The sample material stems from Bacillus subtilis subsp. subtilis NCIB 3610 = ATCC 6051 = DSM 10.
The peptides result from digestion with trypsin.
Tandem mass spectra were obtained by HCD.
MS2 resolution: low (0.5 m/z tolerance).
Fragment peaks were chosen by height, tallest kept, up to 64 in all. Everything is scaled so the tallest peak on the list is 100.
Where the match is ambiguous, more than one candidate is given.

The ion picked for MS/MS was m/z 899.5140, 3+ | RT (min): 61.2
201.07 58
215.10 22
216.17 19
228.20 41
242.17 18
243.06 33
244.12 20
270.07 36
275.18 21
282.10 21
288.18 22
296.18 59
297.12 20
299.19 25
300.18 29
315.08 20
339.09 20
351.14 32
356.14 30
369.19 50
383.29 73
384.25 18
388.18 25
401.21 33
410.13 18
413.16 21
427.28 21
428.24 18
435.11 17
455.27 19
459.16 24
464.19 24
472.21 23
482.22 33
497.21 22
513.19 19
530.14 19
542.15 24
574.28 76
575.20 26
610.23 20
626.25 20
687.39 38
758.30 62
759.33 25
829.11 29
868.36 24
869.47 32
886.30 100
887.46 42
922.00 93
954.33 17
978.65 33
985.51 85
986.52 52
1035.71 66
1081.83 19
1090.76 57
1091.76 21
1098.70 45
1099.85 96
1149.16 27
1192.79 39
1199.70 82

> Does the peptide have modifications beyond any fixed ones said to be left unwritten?
The answer is no.

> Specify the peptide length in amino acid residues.
25 residues in total.

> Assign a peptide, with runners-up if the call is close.
LSLSVQNLANTNEITIVQAIGELKK
Certainty: 0.99

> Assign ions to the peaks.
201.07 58 b2
215.10 22 n/a
216.17 19 n/a
228.20 41 n/a
242.17 18 n/a
243.06 33 n/a
244.12 20 n/a
270.07 36 n/a
275.18 21 y2
282.10 21 n/a
288.18 22 n/a
296.18 59 b3-H2O
297.12 20 n/a
299.19 25 n/a
300.18 29 n/a
315.08 20 n/a
339.09 20 n/a
351.14 32 n/a
356.14 30 n/a
369.19 50 n/a
383.29 73 n/a
384.25 18 n/a
388.18 25 y3
401.21 33 b4
410.13 18 n/a
413.16 21 n/a
427.28 21 n/a
428.24 18 n/a
435.11 17 n/a
455.27 19 n/a
459.16 24 n/a
464.19 24 n/a
472.21 23 a5
482.22 33 b5-H2O
497.21 22 n/a
513.19 19 n/a
530.14 19 n/a
542.15 24 n/a
574.28 76 y5
575.20 26 y5+i
610.23 20 b6-H2O
626.25 20 n/a
687.39 38 y6
758.30 62 y7
759.33 25 y7+i
829.11 29 y15^2
868.36 24 n/a
869.47 32 n/a
886.30 100 y16^2 or y8
887.46 42 n/a
922.00 93 y17^2
954.33 17 n/a
978.65 33 n/a
985.51 85 y9
986.52 52 y9+i
1035.71 66 n/a
1081.83 19 n/a
1090.76 57 b21^2
1091.76 21 n/a
1098.70 45 y10
1099.85 96 n/a
1149.16 27 n/a
1192.79 39 n/a
1199.70 82 y11

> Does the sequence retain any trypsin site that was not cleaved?
1, namely after K24.